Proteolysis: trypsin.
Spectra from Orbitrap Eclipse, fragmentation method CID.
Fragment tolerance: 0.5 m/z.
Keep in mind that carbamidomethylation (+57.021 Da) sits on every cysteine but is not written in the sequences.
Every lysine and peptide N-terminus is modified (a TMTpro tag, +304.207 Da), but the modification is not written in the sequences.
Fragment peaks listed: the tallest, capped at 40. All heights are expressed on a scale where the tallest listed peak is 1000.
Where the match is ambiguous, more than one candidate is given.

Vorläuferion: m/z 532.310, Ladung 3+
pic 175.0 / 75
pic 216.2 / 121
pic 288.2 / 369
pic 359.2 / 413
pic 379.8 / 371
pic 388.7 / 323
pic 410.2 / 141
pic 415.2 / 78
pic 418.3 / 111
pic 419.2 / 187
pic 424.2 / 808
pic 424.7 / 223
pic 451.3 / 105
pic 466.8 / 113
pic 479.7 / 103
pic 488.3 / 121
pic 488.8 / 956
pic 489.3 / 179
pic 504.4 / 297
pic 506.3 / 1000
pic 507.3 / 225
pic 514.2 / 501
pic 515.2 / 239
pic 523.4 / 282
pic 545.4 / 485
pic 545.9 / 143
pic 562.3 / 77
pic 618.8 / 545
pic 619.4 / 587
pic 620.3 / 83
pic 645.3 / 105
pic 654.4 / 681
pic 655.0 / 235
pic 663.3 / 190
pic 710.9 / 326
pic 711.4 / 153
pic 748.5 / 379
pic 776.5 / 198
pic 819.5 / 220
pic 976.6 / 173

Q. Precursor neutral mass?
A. Take the m/z, subtract 1.00728, multiply what remains by 3, and you get 1593.908 Da.

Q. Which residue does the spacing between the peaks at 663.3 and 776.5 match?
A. A residue mass of 113.1, that of leucine or isoleucine (L/I), matches the observed gap of 113.2.

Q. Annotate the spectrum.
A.
175.0,y1 +R
288.2,y2 +L
359.2,y3 +A
506.3,y4 +F
619.4,y5 +L
748.5,y6 +E
819.5,y7 +A
410.2,y7++
466.8,y8++ +L
562.3,b3 +EGA
663.3,b4 +T
776.5,b5 +L
424.2,b6++ +A
976.6,b7 +E
488.8,b7++
545.4,b8++ +L
618.8,b9++ +F
654.4,b10++ +A
710.9,b11++ +L
488.3,y4-H2O
415.2,b6-H2O++
479.7,b7-H2O++
645.3,b4-H2O or b10-H2O++
507.3,y4 isotope
620.3,y5 isotope

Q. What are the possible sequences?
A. EGATLAELFALR
ID confidence: near certain